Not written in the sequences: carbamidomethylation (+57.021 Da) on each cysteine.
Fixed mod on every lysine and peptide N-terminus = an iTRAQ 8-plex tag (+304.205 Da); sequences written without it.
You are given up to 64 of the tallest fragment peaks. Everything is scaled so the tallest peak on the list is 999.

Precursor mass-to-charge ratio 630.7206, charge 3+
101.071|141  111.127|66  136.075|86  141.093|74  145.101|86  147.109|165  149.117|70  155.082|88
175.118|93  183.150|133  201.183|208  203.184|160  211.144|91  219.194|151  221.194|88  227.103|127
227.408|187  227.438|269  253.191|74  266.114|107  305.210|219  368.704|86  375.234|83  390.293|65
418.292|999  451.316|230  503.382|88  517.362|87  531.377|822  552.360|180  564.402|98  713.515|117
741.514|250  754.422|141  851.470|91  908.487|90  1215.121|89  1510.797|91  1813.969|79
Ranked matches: {"LIPLLQGPSDTK": "99%"}
Modified residues: only the fixed ones
Error: -2.5 ppm
Explained intensity: 58%
Fragment annotation: 101.07 = immonium Q, 155.08 = int. GP, 211.14 = int. IP, 305.21 = tag ion, 368.70 = y4-H2O^2, 390.29 = a1, 418.29 = b1, 451.32 = y1, 503.38 = a2, 531.38 = b2, 552.36 = y2, 713.52 = a4, 741.51 = b4, 754.42 = y4, 851.47 = y5, 908.49 = y6

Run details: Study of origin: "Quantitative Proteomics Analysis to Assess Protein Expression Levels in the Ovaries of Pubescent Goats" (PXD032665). Origin (species): Capra hircus. Sample details: strain: Anhui white goat; material: ovary; itraq mix: prepubertal and pubertal ovaries. The proteins were cleaved with trypsin. Spectrometer: Q Exactive HF.